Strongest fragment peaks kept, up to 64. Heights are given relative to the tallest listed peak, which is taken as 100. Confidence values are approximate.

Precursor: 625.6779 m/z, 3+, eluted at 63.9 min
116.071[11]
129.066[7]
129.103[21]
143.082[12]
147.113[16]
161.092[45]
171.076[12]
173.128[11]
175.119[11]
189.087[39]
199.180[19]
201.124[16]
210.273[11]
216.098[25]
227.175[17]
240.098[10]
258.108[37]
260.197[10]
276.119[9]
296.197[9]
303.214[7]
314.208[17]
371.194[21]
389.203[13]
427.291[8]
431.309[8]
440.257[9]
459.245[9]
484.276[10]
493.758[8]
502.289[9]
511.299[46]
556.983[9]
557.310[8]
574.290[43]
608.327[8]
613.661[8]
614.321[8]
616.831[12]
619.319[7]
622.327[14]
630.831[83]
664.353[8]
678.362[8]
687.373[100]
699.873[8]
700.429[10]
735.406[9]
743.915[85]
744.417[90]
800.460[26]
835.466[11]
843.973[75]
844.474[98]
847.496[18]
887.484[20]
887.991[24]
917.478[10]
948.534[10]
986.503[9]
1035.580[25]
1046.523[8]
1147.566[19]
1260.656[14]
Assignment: TSSLLILTENENEKRK (confidence 99%)
Modified residues: none
Elemental formula: C79H139N23O29
Explained intensity: 77%
Bond coverage: 12 of 15
From protein: Serine/threonine-protein kinase MRCK beta (CDC42BPB, Q9Y5S2)
Position in protein: 1189-1204
Organism: Homo sapiens
Residues whose order the peaks leave open: N10-E13
Labelled peaks:
- y1-H2O, 129.103
- y1, 147.113
- a2, 161.092
- b2-H2O, 171.076
- SL-CO internal, 173.128
- b2, 189.087
- LL-CO internal, 199.180
- SL internal, 201.124
- LL internal, 227.175
- b3-H2O, 258.108
- b3, 276.119
- SLL-H2O internal, 296.197
- y2, 303.214
- SLL internal, 314.208
- b4-H2O, 371.194
- b4, 389.203
- SLLI internal, 427.291
- y3, 431.309
- y7 2+, 459.245
- b5-H2O, 484.276
- b5, 502.289
- y9 2+, 574.290
- y10 2+, 630.831
- y11-H2O 2+, 678.362
- y11 2+, 687.373
- y12-NH3 2+, 735.406
- y12 2+, 743.915
- y12 2+ isotope, 744.417
- y13 2+, 800.460
- y14-NH3 2+, 835.466
- y14 2+, 843.973
- y14 2+ isotope, 844.474
- y15 2+, 887.484
- y15 2+ isotope, 887.991
- y7, 917.478
- y8, 1046.523
- y9, 1147.566
- y10, 1260.656

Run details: The biological source of the sample is Homo sapiens. Sample details: material: cultured breast cancer cells. Peptides were generated by digestion with trypsin. Fragmentation used: HCD.